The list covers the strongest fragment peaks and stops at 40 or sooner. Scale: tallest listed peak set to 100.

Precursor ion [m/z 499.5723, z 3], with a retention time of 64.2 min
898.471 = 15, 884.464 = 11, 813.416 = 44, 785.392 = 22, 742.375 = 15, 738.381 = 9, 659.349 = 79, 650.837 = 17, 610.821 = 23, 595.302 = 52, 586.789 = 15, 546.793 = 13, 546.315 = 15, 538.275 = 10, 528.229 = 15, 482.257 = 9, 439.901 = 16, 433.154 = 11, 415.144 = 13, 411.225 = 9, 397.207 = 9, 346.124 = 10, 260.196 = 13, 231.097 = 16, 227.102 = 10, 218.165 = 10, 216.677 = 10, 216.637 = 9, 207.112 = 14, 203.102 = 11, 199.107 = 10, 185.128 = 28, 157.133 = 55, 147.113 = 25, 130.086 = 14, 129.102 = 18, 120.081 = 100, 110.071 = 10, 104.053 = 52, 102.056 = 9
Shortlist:
  FSQCGHVMFAEIK | 90%
PTMs: none | Elemental formula: C67H101N17O18S2 | Explained intensity: 31% | Bonds covered: 3 of 12 | Source protein: Myelin expression factor 2 (Myef2, Q8C854) | Protein positions: 534-546 | Measured neutral mass: 1495.695 Da | Residues whose order the peaks leave open: F1-V7, M8-E11
Marked peaks: 102.056: E immonium, 104.053: M immonium, 110.071: H immonium, 120.081: F immonium, 129.102: y1-H2O, 130.086: y1-NH3, 147.113: y1, 207.112: a2, 260.196: y2, 738.381: y6

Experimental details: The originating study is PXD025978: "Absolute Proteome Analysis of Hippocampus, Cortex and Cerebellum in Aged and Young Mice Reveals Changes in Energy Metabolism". Sample species: Mus musculus. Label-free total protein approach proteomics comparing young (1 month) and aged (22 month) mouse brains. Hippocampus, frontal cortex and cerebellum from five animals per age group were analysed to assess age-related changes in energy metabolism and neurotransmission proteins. For digestion, trypsin was used. Instrument: Q Exactive HF; fragmentation: HCD.